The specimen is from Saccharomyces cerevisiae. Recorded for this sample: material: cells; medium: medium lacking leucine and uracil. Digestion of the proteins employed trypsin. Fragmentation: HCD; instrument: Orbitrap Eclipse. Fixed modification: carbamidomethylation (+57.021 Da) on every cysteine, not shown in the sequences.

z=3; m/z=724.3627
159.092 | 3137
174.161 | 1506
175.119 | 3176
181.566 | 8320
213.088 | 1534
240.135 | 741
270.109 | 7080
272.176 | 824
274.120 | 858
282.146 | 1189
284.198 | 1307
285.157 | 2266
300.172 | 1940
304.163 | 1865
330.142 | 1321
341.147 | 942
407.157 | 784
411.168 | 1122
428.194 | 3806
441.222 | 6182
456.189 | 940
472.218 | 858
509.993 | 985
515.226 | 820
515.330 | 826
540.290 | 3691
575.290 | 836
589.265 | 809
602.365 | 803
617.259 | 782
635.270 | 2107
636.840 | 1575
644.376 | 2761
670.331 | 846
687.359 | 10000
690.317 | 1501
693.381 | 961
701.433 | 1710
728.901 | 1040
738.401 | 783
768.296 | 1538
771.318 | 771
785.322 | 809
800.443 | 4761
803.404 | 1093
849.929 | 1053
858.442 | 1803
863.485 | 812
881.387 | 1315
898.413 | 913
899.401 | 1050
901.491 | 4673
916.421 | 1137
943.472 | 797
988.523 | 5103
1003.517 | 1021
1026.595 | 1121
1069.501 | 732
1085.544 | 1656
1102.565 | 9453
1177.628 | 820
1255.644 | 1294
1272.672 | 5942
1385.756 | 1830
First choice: GPDWSGNAIK[Carbamyl]NSTIFVHER, 0.90
PTMs: carbamylation on K10
Precursor error: +4.9 ppm
Share of listed intensity explained: 58%
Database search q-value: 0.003
Protein: Asparagine synthetase [glutamine-hydrolyzing] 1 (ASN1, P49089)
Observed mass: 2170.066 Da
Order not shown by the fragments: G1-D3, S5-A8
Peaks accounted for:
- 687.359: y5+
- 1102.565: y9+
- 270.109: b3+
- 441.222: y3+
- 988.523: y8+
- 800.443: y6+
- 901.491: y7+
- 428.194: a4+
- 540.290: y4+
- 175.119: y1+
- 159.092: imm(W)
- 304.163: y2+
- 858.442: y15++
- 1085.544: y9-NH3+
- 768.296: b8-NH3+
- 213.088: internal PD
- 330.142: internal SGNA
- 881.387: b9-NH3+
- 849.929: y15-NH3++
- 456.189: b4+
- 898.413: b9+
- 274.120: internal WS
- 670.331: y5-NH3+
- 785.322: b8+
- 1069.501: b10+